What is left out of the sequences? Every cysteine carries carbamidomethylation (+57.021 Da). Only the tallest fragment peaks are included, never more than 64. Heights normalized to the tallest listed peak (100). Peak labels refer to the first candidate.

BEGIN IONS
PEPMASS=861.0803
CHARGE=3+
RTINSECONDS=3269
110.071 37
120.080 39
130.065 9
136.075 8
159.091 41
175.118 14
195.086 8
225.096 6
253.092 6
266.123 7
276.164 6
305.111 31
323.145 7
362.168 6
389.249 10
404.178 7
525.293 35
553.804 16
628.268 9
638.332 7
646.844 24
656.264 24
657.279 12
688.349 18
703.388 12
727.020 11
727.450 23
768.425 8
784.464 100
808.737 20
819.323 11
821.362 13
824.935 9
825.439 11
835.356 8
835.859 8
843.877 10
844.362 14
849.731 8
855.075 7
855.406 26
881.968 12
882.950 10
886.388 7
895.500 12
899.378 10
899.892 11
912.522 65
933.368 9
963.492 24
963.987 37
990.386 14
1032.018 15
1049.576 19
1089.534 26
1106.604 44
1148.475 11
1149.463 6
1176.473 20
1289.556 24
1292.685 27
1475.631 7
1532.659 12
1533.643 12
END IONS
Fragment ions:
mz,ion
110.071,immonium H
120.080,immonium F
136.075,immonium Y
159.091,immonium W
175.118,y1+
195.086,int. GH
225.096,int. DH-CO
253.092,int. DH
266.123,int. HQ
276.164,y2+
305.111,b2+
323.145,int. GHQ
362.168,int. FVD
389.249,y3+
404.178,b3+
525.293,y9++
553.804,y10++
628.268,a5+
638.332,y11-NH3++
646.844,y11++
656.264,b5+
703.388,y12++
727.450,y6+
784.464,y7+
808.737,y20+++
819.323,b6+
824.935,y14++
825.439,y14++ M+1
835.356,b13++
835.859,b13++ M+1
855.075,prec-H2O+++
855.406,prec-NH3+++
881.968,y15++
895.500,y8-NH3+
899.378,b14++
912.522,y8+
933.368,b7+
963.492,y16++
963.987,y16++ M+1
990.386,b8+
1032.018,y17++
1049.576,y9+
1089.534,y18++
1106.604,y10+
1148.475,a9+
1176.473,b9+
1289.556,b10+
1292.685,y11+
1475.631,b11+
1532.659,b12+
Likeliest peptide: (ac)-DFVDHYNGWIWGHQGPQLLTR
Assignment confidence: 99%
PTMs: acetylation on the N-terminus
Elemental formula: C120H165N33O32
Calculated monoisotopic mass: 2580.2298 Da
Mass error: -4.2 ppm
Share of listed intensity explained: 87%
Backbone bonds with an ion: 18 of 20
From protein: Lactosylceramide 4-alpha-galactosyltransferase (A4GALT, Q9NPC4)
Protein positions: 236-256
Organism: Homo sapiens

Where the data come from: Sampled organism(s): Homo sapiens. The protease here was trypsin. MS/MS fragmentation: HCD.